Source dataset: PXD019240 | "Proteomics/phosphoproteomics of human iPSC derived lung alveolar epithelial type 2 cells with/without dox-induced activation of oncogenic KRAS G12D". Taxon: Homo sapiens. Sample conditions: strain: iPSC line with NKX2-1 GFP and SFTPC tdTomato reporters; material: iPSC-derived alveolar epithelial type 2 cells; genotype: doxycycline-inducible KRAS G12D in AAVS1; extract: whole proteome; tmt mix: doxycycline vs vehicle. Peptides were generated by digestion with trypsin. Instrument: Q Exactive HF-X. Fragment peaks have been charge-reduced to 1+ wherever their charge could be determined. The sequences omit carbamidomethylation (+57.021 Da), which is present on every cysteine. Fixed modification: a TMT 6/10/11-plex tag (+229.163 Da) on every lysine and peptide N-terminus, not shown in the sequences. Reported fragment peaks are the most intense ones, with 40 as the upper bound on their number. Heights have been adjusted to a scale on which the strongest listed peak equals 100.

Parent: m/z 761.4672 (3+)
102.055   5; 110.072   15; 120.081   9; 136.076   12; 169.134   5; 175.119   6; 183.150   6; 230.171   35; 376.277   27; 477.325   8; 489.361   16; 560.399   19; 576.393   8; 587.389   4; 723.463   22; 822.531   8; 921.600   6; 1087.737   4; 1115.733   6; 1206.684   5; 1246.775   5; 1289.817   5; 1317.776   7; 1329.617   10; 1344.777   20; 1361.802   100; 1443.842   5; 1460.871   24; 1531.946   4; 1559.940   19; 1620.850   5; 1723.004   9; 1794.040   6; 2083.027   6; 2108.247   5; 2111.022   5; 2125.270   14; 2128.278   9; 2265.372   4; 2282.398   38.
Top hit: RKTVTAMDVVYALK
P(correct): 99%
Other contenders: none close
Molecular formula: C95[13C]12H183N22[15N]3O26S | Theoretical neutral mass: 2281.3800 Da | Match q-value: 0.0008 | Species: Homo sapiens | Residues the ladder does not order: R1-A6
Annotation: 136.076 Y immonium; 230.171 tag ion; 376.277 y1; 489.361 y2; 560.399 y3; 723.463 y4; 822.531 y5; 921.600 y6; 1087.737 a6; 1115.733 b6; 1246.775 b7; 1344.777 b8-17; 1361.802 b8; 1443.842 b9-17; 1460.871 b9; 1531.946 a10; 1559.940 b10; 1723.004 b11; 1794.040 b12; 2282.398 p